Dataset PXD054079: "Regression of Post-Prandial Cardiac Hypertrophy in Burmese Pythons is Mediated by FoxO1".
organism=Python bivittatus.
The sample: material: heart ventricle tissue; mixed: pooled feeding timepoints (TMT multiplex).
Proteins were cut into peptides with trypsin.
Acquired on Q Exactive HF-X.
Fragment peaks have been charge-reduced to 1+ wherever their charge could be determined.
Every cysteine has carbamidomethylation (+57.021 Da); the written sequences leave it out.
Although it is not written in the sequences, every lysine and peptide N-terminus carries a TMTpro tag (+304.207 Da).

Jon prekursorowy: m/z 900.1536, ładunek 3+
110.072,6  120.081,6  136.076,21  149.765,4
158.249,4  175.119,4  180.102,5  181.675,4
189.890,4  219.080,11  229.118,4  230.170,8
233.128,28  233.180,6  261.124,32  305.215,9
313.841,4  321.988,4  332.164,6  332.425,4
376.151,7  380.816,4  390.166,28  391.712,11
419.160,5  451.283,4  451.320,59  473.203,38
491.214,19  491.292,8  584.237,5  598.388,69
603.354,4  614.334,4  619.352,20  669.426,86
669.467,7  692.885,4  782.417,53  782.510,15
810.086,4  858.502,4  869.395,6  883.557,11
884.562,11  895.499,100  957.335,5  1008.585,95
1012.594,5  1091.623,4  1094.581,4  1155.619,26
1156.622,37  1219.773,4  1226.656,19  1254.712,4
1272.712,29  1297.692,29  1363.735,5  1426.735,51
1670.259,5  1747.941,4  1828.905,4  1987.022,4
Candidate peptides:
1) WQYLLM(+15.99)AAEPYETIAFK, probability 99%
Modifications: oxidation on M6
Explained intensity: 79%
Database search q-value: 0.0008
Organism: Python bivittatus
Neutral mass: 2697.439 Da
Stretches of unproven order: P10-Y11
Peak annotations: immonium F (120.08); immonium Y (136.08); internal M(+15.99)A (219.08); internal LM(+15.99)-CO (233.13); internal LM(+15.99) (261.12); whole tag (305.22); internal LM(+15.99)A (332.16); internal EPY (390.17); internal M(+15.99)AAE (419.16); y1 (451.32); internal PYET (491.21); b1 (491.29); y2 (598.39); b2 (619.35); y3 (669.43); b3 (782.42); y4 (782.51); y5 (883.56); y5 isotope (884.56); b4 (895.50); b5 (1008.59); y6 (1012.59); b6-CH4SO (1091.62); b6 (1155.62); b7 (1226.66); y8-H2O (1254.71); y8 (1272.71); b8 (1297.69); b9 (1426.74)